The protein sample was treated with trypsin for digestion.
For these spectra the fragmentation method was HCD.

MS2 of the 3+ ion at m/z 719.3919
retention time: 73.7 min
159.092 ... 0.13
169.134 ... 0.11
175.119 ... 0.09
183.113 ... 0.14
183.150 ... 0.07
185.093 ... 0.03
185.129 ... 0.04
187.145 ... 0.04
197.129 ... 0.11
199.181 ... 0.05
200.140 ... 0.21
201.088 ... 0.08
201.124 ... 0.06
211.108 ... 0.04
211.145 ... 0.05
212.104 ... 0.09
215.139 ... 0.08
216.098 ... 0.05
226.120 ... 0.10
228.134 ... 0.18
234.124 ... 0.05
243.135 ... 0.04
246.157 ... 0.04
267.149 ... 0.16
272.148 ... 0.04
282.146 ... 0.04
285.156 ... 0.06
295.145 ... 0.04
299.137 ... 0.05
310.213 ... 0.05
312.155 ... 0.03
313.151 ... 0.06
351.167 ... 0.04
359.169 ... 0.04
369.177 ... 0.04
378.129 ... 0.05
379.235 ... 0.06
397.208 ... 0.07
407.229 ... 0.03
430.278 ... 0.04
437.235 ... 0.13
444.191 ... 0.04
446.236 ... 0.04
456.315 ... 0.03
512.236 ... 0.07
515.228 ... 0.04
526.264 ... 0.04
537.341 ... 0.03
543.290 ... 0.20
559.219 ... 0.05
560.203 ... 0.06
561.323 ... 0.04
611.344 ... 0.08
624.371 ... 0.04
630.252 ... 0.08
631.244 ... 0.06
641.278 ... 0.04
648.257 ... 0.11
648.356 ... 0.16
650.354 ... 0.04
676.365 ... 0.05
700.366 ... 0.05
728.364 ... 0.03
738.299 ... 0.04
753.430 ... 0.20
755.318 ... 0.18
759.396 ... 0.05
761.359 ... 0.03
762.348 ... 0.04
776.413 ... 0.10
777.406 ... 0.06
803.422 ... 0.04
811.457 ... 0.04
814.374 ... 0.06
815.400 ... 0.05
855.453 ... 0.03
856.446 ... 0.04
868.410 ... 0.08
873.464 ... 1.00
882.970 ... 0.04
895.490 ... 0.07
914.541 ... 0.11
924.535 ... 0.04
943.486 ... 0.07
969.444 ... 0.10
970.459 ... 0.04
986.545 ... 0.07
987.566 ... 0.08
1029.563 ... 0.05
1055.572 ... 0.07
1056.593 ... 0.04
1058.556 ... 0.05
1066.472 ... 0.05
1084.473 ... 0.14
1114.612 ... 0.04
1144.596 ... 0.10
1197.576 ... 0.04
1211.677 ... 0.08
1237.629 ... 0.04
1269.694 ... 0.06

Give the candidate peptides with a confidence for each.
QVPVLSVDGFQIPQSMAIAR, near certain, 98%

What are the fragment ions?
175.12 [y1], 246.16 [y2], 430.28 [y4], 561.32 [y5], 648.36 [y6], 776.41 [y7], 873.46 [y8], 437.24 [y8^2+], 986.55 [y9], 1114.61 [y10], 228.13 [b2], 537.34 [b5], 624.37 [b6], 895.49 [b9], 855.45 [y8-H2O], 856.45 [y8-NH3], 211.11 [b2-NH3], 407.23 [b4-NH3], 200.14 [a2], 310.21 [PVL internal], 313.15 [PQS internal], 444.19 [PQSM internal], 515.23 [PQSMA internal], 611.34 [PVLSVD internal]
Further peaks fit a co-eluting peptide: QAFDDAIAELDTLNEDSYK [z=3] - 397.21 [y3], 512.24 [y4], 641.28 [y5], 755.32 [y6], 868.41 [y7]